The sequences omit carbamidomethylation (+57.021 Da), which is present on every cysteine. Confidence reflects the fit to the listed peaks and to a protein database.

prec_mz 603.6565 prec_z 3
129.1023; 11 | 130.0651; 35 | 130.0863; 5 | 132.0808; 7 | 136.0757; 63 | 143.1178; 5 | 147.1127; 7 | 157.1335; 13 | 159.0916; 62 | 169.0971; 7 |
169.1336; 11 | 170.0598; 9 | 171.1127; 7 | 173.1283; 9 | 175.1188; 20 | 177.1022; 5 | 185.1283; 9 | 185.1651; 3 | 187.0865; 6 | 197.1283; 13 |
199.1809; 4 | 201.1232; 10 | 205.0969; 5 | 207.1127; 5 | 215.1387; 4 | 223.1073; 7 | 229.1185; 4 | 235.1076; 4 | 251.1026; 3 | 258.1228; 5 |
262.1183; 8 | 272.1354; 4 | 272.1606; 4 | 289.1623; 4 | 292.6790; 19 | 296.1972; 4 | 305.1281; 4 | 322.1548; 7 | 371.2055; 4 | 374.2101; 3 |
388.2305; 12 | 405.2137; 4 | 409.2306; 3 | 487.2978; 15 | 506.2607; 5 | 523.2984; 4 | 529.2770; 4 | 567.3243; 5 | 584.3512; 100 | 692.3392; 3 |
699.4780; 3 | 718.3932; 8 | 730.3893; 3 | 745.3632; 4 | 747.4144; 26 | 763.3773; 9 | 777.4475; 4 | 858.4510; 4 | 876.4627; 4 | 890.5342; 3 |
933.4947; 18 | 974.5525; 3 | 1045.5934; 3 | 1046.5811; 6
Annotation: 175.1188: y1, 289.1623: y2, 388.2305: y3, 487.2978: y4, 584.3512: y5, 292.6790: y5(2+), 747.4144: y6, 374.2101: y6(2+), 933.4947: y7, 1046.5811: y8, 258.1228: b2, 529.2770: b5, 692.3392: b6, 763.3773: b7, 876.4627: b8, 272.1354: y2-NH3, 371.2055: y3-NH3, 567.3243: y5-NH3, 730.3893: y6-NH3, 745.3632: b7-H2O, 858.4510: b8-H2O, 143.1178: int(GI-CO), 157.1335: int(AI-CO), 169.1336: int(PV-CO), 171.1127: int(GI), 185.1283: int(AI), 197.1283: int(PV), 207.1127: int(YA-CO), 235.1076: int(YA), 272.1606: int(TGI), 296.1972: int(PVV), 405.2137: int(GIYA), 136.0757: imm Y, 159.0916: imm W
Matches: {"WATGIYAIWYPVVNR": "99%"}
Mods: none
Calculated monoisotopic mass: 1807.9410 Da
Precursor mass error: +3.7 ppm
Matched intensity: 71%
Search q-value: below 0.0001
Protein's organism: Aliivibrio salmonicida

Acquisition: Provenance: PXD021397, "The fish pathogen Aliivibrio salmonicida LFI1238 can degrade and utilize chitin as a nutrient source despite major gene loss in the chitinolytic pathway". Origin (species): Aliivibrio salmonicida LFI1238. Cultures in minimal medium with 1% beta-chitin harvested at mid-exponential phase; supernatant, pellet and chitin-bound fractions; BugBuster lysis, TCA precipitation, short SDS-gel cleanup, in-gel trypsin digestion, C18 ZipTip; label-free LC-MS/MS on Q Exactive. Sample details: strain: LFI1238; medium: minimal medium with 1% beta-chitin as sole carbon source; time: mid-exponential phase. Enzyme used for proteolysis: trypsin. Data were collected with HCD fragmentation on Q Exactive.